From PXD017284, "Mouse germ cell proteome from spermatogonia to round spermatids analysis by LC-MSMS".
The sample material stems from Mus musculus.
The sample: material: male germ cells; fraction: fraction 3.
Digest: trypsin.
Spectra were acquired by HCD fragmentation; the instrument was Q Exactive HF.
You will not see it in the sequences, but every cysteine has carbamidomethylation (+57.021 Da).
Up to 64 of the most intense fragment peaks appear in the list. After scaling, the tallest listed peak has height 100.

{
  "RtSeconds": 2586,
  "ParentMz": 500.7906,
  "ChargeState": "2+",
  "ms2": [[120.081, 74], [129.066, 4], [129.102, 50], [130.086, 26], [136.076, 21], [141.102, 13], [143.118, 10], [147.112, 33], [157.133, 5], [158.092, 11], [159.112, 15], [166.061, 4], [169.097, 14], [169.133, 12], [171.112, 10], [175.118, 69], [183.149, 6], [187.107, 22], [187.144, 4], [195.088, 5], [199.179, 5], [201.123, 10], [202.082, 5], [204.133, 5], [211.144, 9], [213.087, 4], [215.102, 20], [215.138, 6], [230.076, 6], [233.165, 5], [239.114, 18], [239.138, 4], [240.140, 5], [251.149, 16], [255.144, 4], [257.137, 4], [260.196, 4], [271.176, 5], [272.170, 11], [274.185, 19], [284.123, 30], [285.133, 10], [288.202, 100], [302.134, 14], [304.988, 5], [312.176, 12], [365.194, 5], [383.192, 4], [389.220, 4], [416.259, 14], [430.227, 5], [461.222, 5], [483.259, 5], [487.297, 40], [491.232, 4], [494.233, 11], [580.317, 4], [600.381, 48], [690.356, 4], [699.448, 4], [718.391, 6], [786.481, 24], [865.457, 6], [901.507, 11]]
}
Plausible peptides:
1. VDSVIAAAVR (confidence 99%)
Monoisotopic mass: 999.5713 Da
Precursor error: -4.6 ppm
Share of listed intensity explained: 35%
Bond coverage: 8 of 9
Protein's organism: Mus musculus
Measured neutral mass: 999.567 Da
Order not shown by the fragments: none
Fragment annotation: 158.092 is y1-NH3+, 175.118 is y1+, 187.107 is a2+, 215.102 is b2+, 274.185 is y2+, 284.123 is b3-H2O+, 302.134 is b3+, 383.192 is b4-H2O+, 416.259 is y4+, 487.297 is y5+, 600.381 is y6+, 699.448 is y7+, 786.481 is y8+, 901.507 is y9+